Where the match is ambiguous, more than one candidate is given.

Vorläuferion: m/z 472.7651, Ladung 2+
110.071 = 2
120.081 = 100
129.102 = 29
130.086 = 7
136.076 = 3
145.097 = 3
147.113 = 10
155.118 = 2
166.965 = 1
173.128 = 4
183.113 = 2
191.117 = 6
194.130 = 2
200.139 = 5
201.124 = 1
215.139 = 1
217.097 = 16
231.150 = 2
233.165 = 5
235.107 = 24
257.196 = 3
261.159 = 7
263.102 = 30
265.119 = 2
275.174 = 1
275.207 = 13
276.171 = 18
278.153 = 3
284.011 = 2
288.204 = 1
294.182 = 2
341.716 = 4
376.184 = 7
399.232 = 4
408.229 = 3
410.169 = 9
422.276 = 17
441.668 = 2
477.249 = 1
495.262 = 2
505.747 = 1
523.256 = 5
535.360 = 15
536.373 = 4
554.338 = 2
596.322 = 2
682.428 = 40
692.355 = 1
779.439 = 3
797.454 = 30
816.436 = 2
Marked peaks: 147.113 -> y1 +K | 275.207 -> y2 +K | 422.276 -> y3 +F | 535.360 -> y4 +L | 682.428 -> y5 +F | 341.716 -> y5 2+ | 797.454 -> y6 +D | 399.232 -> y6 2+ | 263.102 -> b2 +FD | 410.169 -> b3 +F | 523.256 -> b4 +L | 129.102 -> y1-H2O | 130.086 -> y1-NH3 | 257.196 -> y2-H2O | 779.439 -> y6-H2O | 235.107 -> a2 | 495.262 -> a4 | 233.165 -> internal-FL-CO | 261.159 -> internal-FL | 276.171 -> internal-FK | 376.184 -> internal-DFL | 408.229 -> internal-FLF | 120.081 -> Imm-F
Potential peptides: {"FDFLFKK": "almost certain, 99%"}
Modifications: none
Chemical formula: C49H69N9O10
Calculated monoisotopic mass: 943.5167 Da
Precursor error: -1.2 ppm
Explained intensity: 84%
Cleavages seen: 6 of 6
Species: Homo sapiens
Stretches of unproven order: none

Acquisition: The sample derives from Homo sapiens. Digestion enzyme: trypsin. Fragmentation method: HCD.